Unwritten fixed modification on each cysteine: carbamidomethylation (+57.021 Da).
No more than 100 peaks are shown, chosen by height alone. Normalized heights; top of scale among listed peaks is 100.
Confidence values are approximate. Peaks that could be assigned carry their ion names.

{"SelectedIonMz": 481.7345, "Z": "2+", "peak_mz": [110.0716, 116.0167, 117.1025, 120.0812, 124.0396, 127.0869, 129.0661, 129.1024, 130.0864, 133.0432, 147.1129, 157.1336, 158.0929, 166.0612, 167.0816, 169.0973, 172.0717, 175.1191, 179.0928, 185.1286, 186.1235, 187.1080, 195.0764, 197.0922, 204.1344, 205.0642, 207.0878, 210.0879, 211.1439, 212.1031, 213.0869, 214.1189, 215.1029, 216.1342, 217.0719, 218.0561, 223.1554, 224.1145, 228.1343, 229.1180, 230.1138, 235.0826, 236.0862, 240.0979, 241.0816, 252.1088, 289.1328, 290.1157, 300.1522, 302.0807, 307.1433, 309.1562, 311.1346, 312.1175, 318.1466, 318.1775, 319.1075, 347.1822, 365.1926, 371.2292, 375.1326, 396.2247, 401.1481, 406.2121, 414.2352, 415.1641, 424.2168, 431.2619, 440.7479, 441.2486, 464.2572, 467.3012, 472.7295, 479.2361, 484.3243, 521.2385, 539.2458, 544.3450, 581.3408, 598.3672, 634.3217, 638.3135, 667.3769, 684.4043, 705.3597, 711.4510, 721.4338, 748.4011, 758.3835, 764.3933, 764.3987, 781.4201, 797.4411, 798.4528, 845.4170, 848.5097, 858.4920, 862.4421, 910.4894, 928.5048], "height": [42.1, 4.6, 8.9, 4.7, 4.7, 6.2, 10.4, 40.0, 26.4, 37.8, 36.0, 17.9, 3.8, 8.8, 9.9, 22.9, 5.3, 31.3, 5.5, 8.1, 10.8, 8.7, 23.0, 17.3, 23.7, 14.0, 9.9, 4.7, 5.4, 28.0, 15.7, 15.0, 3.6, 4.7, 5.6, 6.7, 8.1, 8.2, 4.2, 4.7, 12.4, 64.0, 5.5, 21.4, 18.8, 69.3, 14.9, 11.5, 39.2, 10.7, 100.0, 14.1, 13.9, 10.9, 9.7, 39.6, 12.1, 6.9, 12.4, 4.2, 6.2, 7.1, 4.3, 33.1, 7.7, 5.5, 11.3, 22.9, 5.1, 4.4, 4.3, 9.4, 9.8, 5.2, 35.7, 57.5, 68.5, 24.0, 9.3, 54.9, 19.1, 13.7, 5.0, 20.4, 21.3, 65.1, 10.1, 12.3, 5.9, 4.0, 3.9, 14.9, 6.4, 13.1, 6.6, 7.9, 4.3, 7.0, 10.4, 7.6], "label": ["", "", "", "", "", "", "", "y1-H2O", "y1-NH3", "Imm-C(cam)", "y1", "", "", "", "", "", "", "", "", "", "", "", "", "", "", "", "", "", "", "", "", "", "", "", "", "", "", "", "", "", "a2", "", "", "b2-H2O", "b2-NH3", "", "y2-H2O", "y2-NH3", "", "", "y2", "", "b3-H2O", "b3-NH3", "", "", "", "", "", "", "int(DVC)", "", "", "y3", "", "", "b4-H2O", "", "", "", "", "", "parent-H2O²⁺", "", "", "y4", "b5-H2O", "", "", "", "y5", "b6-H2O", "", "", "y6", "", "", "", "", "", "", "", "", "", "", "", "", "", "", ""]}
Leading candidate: QEALDVCK (confidence 99%)
Molecular formula: C39H67N11O15S | Backbone bonds with an ion: 6 of 7 | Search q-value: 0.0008 | Observed mass: 961.454 Da | Order not shown by the fragments: Q1-E2

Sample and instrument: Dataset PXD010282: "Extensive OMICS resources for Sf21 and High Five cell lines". Species in the dataset: Spodoptera frugiperda and Trichoplusia ni. The protease used was trypsin. Fragment m/z values are singly charged equivalents where a charge could be assigned, and as recorded otherwise.